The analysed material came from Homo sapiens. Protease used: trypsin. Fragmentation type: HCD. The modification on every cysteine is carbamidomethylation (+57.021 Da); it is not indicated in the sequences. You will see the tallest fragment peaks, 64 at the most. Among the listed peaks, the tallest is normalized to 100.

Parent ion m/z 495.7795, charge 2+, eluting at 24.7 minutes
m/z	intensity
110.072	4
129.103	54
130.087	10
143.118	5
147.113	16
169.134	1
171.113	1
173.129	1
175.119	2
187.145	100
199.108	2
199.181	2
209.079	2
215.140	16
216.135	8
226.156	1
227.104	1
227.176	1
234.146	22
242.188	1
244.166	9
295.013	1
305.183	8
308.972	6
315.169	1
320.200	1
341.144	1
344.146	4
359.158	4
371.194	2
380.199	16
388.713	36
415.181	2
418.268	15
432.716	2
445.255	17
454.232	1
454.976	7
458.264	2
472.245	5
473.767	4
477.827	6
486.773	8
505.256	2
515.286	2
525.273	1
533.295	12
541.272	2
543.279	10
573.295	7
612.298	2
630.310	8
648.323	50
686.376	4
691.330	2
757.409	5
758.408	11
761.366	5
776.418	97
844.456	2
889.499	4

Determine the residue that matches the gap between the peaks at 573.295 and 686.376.
They sit 113.081 apart, and that matches leucine or isoleucine (L/I) (residue mass 113.084).

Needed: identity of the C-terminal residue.
K (lysine).

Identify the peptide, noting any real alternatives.
TLKDDLASK (0.99)

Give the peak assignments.
129.103 (y1-H2O) | 130.087 (y1-NH3) | 147.113 (y1) | 187.145 (a2) | 215.140 (b2) | 216.135 (y2-H2O) | 234.146 (y2) | 242.188 (int(LK)) | 305.183 (y3) | 344.146 (int(DDL)) | 359.158 (int(KDD)) | 380.199 (y7-NH3²⁺) | 388.713 (y7²⁺) | 415.181 (int(DDLA)) | 418.268 (y4) | 445.255 (y8²⁺) | 458.264 (b4) | 472.245 (int(LKDD)) | 486.773 (precursor-H2O²⁺) | 515.286 (y5-H2O) | 533.295 (y5) | 573.295 (b5) | 630.310 (y6-H2O) | 648.323 (y6) | 686.376 (b6) | 757.409 (b7) | 758.408 (y7-H2O) | 776.418 (y7) | 889.499 (y8)

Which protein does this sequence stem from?
E3 ubiquitin-protein ligase RNF123 (RNF123, Q5XPI4), residues 615 to 623.

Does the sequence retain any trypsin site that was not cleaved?
Yes; the enzyme missed 1, after K3.